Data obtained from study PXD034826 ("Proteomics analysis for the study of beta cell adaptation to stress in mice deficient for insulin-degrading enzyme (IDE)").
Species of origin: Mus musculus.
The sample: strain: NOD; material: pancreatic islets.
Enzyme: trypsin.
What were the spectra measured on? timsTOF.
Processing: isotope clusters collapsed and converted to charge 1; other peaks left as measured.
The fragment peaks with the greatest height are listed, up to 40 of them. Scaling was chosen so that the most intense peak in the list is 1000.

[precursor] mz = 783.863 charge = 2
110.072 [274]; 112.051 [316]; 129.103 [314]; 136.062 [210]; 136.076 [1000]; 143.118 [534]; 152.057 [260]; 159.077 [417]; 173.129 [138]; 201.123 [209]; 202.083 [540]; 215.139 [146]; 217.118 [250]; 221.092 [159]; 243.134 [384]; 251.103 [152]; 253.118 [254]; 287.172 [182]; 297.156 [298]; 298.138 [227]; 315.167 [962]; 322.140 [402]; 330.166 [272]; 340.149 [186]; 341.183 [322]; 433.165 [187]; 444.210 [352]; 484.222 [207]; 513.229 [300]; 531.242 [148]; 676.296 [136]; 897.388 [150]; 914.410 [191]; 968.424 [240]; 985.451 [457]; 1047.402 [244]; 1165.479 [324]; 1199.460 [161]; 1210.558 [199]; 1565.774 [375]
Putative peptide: QGTFHSQQALEYGT
Assignment confidence: possible
What each peak is: 136.076 [imm(Y)], 985.451 [b9+], 159.077 [y2-H2O+], 322.140 [y3-H2O+], 110.072 [imm(H)], 968.424 [b9-NH3+], 484.222 [b9-H2O++], 1210.558 [b11-NH3+], 914.410 [b8+], 340.149 [y3+], 897.388 [b8-NH3+]